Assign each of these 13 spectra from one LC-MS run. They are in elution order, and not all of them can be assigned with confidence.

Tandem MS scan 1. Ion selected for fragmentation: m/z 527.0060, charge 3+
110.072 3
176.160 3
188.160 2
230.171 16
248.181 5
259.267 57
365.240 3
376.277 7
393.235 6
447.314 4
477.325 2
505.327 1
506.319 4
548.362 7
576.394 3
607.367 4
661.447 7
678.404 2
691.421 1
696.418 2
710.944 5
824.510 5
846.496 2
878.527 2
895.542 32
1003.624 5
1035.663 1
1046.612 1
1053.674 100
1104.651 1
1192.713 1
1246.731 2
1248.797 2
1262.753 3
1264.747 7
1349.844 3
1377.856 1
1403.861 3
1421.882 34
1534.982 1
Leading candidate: (+229.16)-TSLK(+229.16)DTVK(+229.16), probable, 90%
Precursor mass error: +0.0 ppm; Source protein: Glyoxal reductase (yvgN, O32210); Precursor neutral mass: 1577.996 Da
Ion assignments: 230.171: cleaved tag | 376.277: y1 | 1003.624: b5 | 576.394: y3 | 1248.797: y7 | 691.421: y4

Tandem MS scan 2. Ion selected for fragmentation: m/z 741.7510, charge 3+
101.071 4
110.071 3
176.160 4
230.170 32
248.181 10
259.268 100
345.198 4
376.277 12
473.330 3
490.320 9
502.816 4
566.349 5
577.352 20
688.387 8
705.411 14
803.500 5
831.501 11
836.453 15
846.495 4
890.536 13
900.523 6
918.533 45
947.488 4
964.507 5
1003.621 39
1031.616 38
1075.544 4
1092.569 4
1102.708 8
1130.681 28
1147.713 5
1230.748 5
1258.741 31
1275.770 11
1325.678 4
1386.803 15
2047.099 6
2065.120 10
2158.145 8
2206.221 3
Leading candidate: (+229.16)-DK(+229.16)ESIVQQMQSNK(+229.16) via the M+1 peak, secure, 99%
Source protein: UDP-N-acetylenolpyruvoylglucosamine reductase (murB, P18579); Precursor neutral mass: 2222.231 Da (M+1 peak)
Ion assignments: 918.533: b4 | 1003.621: a5 | 1031.616: b5 | 230.170: cleaved tag | 1258.741: b7 | 1130.681: b6 | 577.352: y3 | 836.453: y5 | 1386.803: b8 | 705.411: y4 | 890.536: a4 | 376.277: y1 | 831.501: b3 | 490.320: y2 | 688.387: y4-NH3 | 900.523: b4-H2O | 1230.748: a7 | 803.500: a3 | 964.507: y6 | 947.488: y6-NH3 | 1092.569: y7 | 101.071: Imm-Q | 345.198: b1 | 1075.544: y7-NH3

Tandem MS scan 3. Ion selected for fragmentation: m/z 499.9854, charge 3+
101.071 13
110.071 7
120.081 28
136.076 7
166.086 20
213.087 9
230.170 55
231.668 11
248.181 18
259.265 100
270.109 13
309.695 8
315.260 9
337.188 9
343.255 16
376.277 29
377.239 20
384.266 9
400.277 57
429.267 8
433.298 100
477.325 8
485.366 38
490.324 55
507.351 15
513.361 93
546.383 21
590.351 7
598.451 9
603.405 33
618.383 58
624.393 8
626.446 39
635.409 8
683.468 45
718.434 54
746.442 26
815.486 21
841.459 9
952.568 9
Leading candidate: (+229.16)-IGIIGPN(+0.98)GIGK(+229.16), secure, 99%
Precursor mass error: +0.8 ppm; Source protein: Uncharacterized ABC transporter ATP-binding protein YfmR (yfmR, O06476); Precursor neutral mass: 1496.934 Da
Ion assignments: 433.298: y2 | 513.361: b3 | 400.277: b2 | 230.170: cleaved tag | 718.434: y5 | 683.468: b5 | 626.446: b4 | 485.366: a3 | 603.405: y4 | 376.277: y1 | 815.486: y6 | 546.383: y3 | 343.255: b1 | 270.109: internal-GPN(+0.98) | 952.568: b8 | 598.451: a4 | 213.087: internal-PN(+0.98) | 315.260: a1

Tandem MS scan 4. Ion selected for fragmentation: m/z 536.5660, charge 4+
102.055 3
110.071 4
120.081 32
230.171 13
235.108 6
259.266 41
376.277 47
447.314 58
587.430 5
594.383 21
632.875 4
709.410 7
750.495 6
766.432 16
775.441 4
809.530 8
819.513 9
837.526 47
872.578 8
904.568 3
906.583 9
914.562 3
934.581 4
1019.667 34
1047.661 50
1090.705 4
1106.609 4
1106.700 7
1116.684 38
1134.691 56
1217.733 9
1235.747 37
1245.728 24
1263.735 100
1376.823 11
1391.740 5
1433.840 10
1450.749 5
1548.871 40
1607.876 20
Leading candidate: (+229.16)-K(+229.16)YSPISELGDFAK(+229.16) via the M+1 peak, secure, 99%
Source protein: Stage V sporulation protein T (spoVT, P37554); Precursor neutral mass: 2142.235 Da (M+1 peak)
Ion assignments: 1263.735: b7 | 447.314: y2 | 1134.691: b6 | 1047.661: b5 | 376.277: y1 | 837.526: b3 | 1548.871: b10 | 1116.684: b6-H2O | 1235.747: a7 | 1019.667: a5 | 120.081: Imm-F | 1245.728: b7-H2O | 594.383: y3 | 766.432: y5 | 230.171: cleaved tag | 1376.823: b8 | 1433.840: b9 | 819.513: b3-H2O | 906.583: a4 | 809.530: a3 | 709.410: y4 | 1106.700: a6 | 750.495: b2 | 587.430: b1 | 934.581: b4 | 102.055: Imm-E

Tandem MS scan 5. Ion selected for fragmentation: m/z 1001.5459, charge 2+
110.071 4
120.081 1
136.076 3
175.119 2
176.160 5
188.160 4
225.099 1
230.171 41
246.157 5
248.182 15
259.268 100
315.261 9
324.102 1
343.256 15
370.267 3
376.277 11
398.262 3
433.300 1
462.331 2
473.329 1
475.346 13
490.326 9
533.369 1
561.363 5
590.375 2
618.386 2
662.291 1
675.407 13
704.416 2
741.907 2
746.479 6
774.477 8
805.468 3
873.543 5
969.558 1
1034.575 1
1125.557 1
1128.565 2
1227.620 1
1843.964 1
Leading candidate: (+229.16)-LFAGGVVC(+57.02)YTNDVK(+229.16) via the M+1 peak, secure, 99%
Source protein: Putative competence-damage inducible protein (cinA, P46323); Precursor neutral mass: 2001.077 Da (M+1 peak)
Ion assignments: 230.171: cleaved tag | 343.256: b1 | 475.346: y2 | 675.407: b5 | 376.277: y1 | 490.326: b2 | 315.261: a1 | 774.477: b6 | 746.479: a6 | 561.363: b3 | 873.543: b7 | 805.468: y5 | 136.076: Imm-Y | 1128.565: y7 | 618.386: b4 | 462.331: a2 | 704.416: y4 | 590.375: y3 | 1227.620: y8 | 533.369: a3 | 120.081: Imm-F

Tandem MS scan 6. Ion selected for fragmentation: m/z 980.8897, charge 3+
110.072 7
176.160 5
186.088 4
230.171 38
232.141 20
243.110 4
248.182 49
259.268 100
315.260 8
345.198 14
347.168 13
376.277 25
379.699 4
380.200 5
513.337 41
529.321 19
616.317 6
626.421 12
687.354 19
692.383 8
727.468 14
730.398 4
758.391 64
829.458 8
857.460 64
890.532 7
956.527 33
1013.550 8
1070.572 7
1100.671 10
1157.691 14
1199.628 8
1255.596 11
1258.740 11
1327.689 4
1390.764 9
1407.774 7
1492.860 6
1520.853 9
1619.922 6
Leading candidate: (+229.16)-DPSSAAVVGGQQAGLLTGPLYTIHK(+229.16) via the M+2 peak, probable, 95%
Source protein: Putative cysteine ligase BshC (bshC, P55342); Precursor neutral mass: 2939.647 Da (M+2 peak)
Ion assignments: 857.460: b7 | 758.391: b6 | 513.337: y2 | 230.171: cleaved tag | 956.527: b8 | 376.277: y1 | 687.354: b5 | 345.198: b1 | 1157.691: y8 | 727.468: y4 | 626.421: y3 | 1258.740: y9 | 1100.671: y7 | 1013.550: b9 | 110.072: Imm-H | 890.532: y5 | 1070.572: b10 | 616.317: b4 | 243.110: internal-GGQ | 186.088: internal-GQ | 730.398: a6

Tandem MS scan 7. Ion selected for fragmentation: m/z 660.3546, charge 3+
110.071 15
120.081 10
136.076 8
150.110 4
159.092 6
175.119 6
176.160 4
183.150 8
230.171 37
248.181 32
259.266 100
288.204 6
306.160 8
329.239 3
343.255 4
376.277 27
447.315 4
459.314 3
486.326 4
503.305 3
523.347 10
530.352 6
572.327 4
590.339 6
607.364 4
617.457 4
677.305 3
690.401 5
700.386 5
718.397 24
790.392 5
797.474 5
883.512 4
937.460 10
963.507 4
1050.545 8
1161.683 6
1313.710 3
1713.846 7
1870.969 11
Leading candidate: (+229.16)-VSSSQPILFLQQDMR via the M+1 peak, probable, 90%
Source protein: Putative methyltransferase YqeM (yqeM, P54458); Precursor neutral mass: 1978.042 Da (M+1 peak)
Ion assignments: 230.171: cleaved tag | 718.397: b5 | 120.081: Imm-F | 937.460: y7 | 1050.545: y8 | 306.160: y2 | 590.339: b4 | 175.119: y1 | 690.401: a5 | 700.386: b5-H2O | 790.392: y6 | 572.327: b4-H2O | 329.239: b1 | 503.305: b3 | 677.305: y5

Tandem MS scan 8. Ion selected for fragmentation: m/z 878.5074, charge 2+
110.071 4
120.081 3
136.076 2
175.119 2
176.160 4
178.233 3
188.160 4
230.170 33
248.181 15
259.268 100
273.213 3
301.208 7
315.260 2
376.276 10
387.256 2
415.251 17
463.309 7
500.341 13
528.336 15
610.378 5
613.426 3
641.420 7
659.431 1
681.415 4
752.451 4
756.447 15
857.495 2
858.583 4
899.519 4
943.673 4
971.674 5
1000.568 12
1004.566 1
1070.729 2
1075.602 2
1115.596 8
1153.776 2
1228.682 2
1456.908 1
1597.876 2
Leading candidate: (+229.16)-ANLIN(+0.98)TFAAFSK(+229.16), secure, 99%
Precursor mass error: +1.7 ppm; Source protein: Putative NAD(P)H nitroreductase YfhC (yfhC, O31571); Precursor neutral mass: 1755.000 Da
Ion assignments: 230.170: cleaved tag | 415.251: b2 | 528.336: b3 | 756.447: b5 | 500.341: a3 | 1000.568: y7 | 376.276: y1 | 1115.596: y8 | 641.420: b4 | 301.208: b1 | 463.309: y2 | 610.378: y3 | 681.415: y4 | 899.519: y6 | 752.451: y5 | 273.213: a1 | 120.081: Imm-F | 613.426: a4 | 387.256: a2 | 857.495: b6 | 1075.602: b8 | 1228.682: y9 | 1004.566: b7

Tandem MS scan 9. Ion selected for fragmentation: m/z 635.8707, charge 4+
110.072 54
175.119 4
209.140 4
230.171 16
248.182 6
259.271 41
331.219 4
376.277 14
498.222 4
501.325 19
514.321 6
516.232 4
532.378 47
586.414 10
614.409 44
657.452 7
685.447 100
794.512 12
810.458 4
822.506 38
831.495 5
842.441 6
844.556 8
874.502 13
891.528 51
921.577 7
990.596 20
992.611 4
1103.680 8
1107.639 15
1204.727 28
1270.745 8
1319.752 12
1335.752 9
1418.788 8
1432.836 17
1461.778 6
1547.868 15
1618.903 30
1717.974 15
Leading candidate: (+229.16)-TIGLAHVADLDTIVPFDK(+229.16)R via the M+1 peak, secure, 99%
Source protein: Methylthioribose kinase (mtnK, O31663); Precursor neutral mass: 2539.454 Da (M+1 peak)
Ion assignments: 685.447: b5 | 110.072: Imm-H | 891.528: y5 | 532.378: y2 | 614.409: b4 | 822.506: b6 | 1618.903: y12 | 1204.727: y8 | 990.596: y6 | 501.325: b3 | 1432.836: y10 | 230.171: cleaved tag | 1107.639: b9 | 1717.974: y13 | 1547.868: y11 | 874.502: y5-NH3 | 1319.752: y9 | 794.512: a6 | 586.414: a4 | 1335.752: b11 | 1418.788: b12-H2O | 1103.680: y7 | 657.452: a5 | 921.577: b7 | 992.611: b8 | 175.119: y1 | 331.219: b1

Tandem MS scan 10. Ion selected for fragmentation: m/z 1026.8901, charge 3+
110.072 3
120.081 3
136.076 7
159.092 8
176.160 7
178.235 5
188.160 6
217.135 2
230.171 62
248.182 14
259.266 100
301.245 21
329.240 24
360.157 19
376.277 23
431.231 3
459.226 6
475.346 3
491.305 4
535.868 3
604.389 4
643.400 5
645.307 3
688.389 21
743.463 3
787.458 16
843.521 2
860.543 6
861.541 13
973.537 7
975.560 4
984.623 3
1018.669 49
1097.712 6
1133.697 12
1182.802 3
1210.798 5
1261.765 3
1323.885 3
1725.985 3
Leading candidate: (+229.16)-VPFDVWYSETSLYQN(+0.98)GK(+229.16)IDK(+229.16) via the M+1 peak, probable, 90%
Source protein: Arginine--tRNA ligase (argS, P46906); Precursor neutral mass: 3077.648 Da (M+1 peak)
Ion assignments: 230.171: cleaved tag | 1018.669: y5 | 329.240: b1 | 376.277: y1 | 688.389: b4 | 301.245: a1 | 360.157: internal-PFD | 787.458: b5 | 1133.697: y6 | 159.092: Imm-W | 973.537: b6 | 136.076: Imm-Y | 459.226: internal-PFDV | 643.400: internal-N(+0.98)GK(+229.16)I | 604.389: y3 | 491.305: y2 | 120.081: Imm-F | 1725.985: y11 | 1261.765: y7 | 645.307: internal-PFDVW

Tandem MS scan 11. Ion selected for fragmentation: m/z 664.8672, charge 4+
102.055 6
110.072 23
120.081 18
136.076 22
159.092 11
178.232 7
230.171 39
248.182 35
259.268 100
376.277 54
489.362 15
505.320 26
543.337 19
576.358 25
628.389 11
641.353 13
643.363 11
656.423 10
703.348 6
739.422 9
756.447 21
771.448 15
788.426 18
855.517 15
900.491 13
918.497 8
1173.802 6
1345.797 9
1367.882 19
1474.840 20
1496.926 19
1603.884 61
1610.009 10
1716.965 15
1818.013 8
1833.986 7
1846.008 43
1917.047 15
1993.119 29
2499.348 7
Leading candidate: (+229.16)-YFTFLSK(+229.16)EEIEAYAEK(+229.16) via the M+1 peak, secure, 99%
Source protein: Tyrosine--tRNA ligase 1 (tyrS1, P22326); Precursor neutral mass: 2655.440 Da (M+1 peak)
Ion assignments: 1603.884: b9 | 376.277: y1 | 1846.008: b11 | 230.171: cleaved tag | 505.320: y2 | 576.358: y3 | 136.076: Imm-Y | 1474.840: b8 | 120.081: Imm-F | 788.426: b4 | 1917.047: b12 | 1716.965: b10 | 641.353: b3 | 739.422: y4 | 1345.797: b7 | 1818.013: a11 | 102.055: Imm-E

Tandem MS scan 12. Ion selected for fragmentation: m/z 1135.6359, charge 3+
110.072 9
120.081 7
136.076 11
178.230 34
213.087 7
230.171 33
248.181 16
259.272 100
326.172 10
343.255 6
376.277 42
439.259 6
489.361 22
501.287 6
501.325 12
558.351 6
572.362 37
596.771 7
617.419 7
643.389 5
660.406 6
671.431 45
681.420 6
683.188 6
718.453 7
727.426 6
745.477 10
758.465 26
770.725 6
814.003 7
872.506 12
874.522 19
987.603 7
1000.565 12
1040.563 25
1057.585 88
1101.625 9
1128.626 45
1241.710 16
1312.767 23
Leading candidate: (+229.16)-LASAVSNQGALGSLASGYLTPDLLEQQIK(+229.16) via the M+2 peak, secure, 99%
Source protein: Probable nitronate monooxygenase (yrpB, O05413); Precursor neutral mass: 3403.886 Da (M+2 peak)
Ion assignments: 1057.585: b9 | 1128.626: b10 | 671.431: b5 | 376.277: y1 | 572.362: b4 | 230.171: cleaved tag | 758.465: b6 | 1040.563: b9-NH3 | 1312.767: y9 | 489.361: y2 | 874.522: y5 | 1241.710: b11 | 501.325: b3 | 872.506: b7 | 1000.565: b8 | 136.076: Imm-Y | 326.172: internal-PDL | 745.477: y4 | 213.087: internal-PD | 617.419: y3 | 987.603: y6 | 343.255: b1 | 439.259: internal-PDLL

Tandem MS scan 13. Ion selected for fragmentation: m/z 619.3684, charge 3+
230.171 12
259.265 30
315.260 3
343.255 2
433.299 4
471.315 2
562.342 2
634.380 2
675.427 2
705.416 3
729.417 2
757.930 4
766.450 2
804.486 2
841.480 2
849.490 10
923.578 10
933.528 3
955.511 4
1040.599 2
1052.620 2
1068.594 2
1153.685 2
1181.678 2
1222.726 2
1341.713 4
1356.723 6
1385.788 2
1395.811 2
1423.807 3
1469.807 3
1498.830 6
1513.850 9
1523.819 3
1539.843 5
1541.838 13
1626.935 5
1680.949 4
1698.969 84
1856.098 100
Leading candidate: (+229.16)-LGAYAVELLLEGK(+229.16) + a sodium ion in place of a proton (+21.982 Da) (site open), uncertain, 40%
Precursor neutral mass: 1855.083 Da
Ion assignments: 1856.098: prec | 230.171: cleaved tag | 1513.850: y12 | 433.299: y2 | 955.511: b7 | 315.260: a1 | 705.416: b5 | 1423.807: b11 | 343.255: b1 | 1222.726: y9 | 634.380: b4 | 1153.685: a9 | 562.342: y3 | 1385.788: y10 | 1181.678: b9 | 1068.594: b8 | 1395.811: a11 | 471.315: b3 | 804.486: b6 | 1040.599: a8 | 675.427: y4 | 1052.620: y7

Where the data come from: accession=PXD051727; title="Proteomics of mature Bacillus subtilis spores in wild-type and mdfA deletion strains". Species of origin: Bacillus subtilis PY79. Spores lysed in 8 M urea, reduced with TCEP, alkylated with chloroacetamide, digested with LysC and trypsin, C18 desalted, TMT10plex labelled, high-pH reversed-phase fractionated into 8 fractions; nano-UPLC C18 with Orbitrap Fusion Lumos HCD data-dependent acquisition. Sample conditions: strain: PY79; material: mature spores; extract: high pH reversed-phase peptide fraction; fraction: 6. Digestion protease: trypsin.